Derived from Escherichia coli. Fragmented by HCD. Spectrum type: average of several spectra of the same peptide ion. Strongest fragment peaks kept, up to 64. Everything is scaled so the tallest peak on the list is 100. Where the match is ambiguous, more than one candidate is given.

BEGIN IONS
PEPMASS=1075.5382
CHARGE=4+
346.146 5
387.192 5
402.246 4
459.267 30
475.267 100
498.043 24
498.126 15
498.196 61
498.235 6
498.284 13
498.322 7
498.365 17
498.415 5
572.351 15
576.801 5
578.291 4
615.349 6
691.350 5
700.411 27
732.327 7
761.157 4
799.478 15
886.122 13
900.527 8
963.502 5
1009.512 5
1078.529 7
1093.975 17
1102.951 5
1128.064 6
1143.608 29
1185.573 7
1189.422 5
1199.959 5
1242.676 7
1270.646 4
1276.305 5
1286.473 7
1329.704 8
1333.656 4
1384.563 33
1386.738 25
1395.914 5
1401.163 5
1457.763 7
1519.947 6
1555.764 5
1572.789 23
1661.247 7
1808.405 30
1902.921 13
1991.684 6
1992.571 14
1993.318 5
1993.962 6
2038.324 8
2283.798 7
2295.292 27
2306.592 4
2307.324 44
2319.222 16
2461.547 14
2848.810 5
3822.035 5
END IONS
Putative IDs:
1. AAALADTTTVN(+0.98)GGTVHFKGEVVNAAC(+57.02)AVDAGSVDQTVQLGQVR 75%
2. AAALADTTTVNGGTVHFKGEVVN(+0.98)AAC(+57.02)AVDAGSVDQTVQLGQVR 15%
Too few site-determining ions to place the modification firmly.
Fragment assignments for the first candidate: 459.267: y4+, 1143.608: y10+, 700.411: y6+, 1386.738: y13+, 1572.789: y15+, 572.351: y5+, 799.478: y7+, 1902.921: y18+, 900.527: y8+, 1329.704: y12+, 1457.763: y14+, 1242.676: y11+, 1128.064: b23++, 1555.764: y15-NH3+, 402.246: y3+